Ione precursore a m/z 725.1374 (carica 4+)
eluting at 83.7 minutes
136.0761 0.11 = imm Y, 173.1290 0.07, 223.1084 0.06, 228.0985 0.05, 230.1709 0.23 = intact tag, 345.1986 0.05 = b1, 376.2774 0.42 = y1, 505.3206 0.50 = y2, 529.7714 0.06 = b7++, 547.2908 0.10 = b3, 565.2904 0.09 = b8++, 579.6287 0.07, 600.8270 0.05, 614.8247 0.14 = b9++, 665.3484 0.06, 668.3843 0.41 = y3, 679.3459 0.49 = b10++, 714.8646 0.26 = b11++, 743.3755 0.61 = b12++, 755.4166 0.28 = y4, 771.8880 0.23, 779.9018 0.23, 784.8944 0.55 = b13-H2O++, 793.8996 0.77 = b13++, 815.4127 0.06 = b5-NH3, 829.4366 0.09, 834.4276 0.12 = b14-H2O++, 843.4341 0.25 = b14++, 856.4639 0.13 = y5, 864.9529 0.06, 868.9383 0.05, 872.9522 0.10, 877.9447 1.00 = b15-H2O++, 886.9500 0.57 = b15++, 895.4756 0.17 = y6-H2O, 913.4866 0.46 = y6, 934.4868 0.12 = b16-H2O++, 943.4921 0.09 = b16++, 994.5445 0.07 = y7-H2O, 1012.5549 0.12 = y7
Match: (tmt)-DTTERPEAVEAGTVSLVGTSYEK(tmt), 99%
Formula: C119[13C]8H207N29[15N]2O45
Monoisotopic mass: 2896.5071 Da
Protein: UDP-N-acetylglucosamine 2-epimerase (non-hydrolyzing) (Dhaf_4822, B8FZ65)
Residues the ladder does not order: E4-E7

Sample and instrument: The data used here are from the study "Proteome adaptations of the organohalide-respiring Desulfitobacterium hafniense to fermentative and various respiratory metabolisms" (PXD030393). This sample is of Desulfitobacterium hafniense DCB-2 origin. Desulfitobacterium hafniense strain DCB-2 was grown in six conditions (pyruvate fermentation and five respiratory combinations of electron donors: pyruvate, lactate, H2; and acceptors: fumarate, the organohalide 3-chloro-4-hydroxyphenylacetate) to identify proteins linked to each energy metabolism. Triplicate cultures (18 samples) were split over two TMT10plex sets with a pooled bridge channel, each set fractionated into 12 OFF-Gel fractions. The sample: strain: DCB-2; material: cells; extract: OFF-Gel peptide fraction; fraction: 01. Cleavage enzyme: trypsin. Mass spectrometer: Orbitrap Fusion Lumos. Fragmentation method: HCD.